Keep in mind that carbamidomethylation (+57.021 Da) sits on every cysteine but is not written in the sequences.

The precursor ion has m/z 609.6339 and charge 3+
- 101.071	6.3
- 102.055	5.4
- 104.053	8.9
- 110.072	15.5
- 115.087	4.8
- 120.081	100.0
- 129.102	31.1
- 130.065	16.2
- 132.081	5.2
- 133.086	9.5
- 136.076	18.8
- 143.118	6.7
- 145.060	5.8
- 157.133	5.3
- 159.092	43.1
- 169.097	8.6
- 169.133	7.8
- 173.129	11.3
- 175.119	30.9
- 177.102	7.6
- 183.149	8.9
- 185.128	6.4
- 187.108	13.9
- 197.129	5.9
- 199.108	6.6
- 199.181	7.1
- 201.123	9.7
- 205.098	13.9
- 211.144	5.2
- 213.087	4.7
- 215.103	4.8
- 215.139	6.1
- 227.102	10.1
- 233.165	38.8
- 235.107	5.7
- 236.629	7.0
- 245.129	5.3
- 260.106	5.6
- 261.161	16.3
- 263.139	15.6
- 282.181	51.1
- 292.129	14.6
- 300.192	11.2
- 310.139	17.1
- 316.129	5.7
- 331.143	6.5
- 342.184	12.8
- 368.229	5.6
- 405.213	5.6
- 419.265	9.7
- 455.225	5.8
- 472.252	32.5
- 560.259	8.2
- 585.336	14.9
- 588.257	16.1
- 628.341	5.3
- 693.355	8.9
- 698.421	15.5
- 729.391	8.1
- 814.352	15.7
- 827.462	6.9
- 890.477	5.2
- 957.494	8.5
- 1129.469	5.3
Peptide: CRDGVPEWEILPAER
Match confidence: 0.99
Molecular formula: C79H123N23O25S
Intensity explained: 31%
Bonds covered: 7 of 14
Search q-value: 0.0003
Precursor neutral mass: 1825.880 Da
Fragment assignments:
internal LPA 282.181
W immonium 159.092
y4 472.252
y1 175.119
b5 588.257
b7 814.352
y6 698.421
y5 585.336
a5 560.259
y4²⁺ 236.629
y7 827.462
y4-NH3 455.225
E immonium 102.055
b9 1129.469

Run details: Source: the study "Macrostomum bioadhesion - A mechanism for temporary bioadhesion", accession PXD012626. Sample species: Macrostomum lignano. Sample conditions: strain: DV1. The digestion used trypsin. MS instrument: Q Exactive | fragmentation: HCD.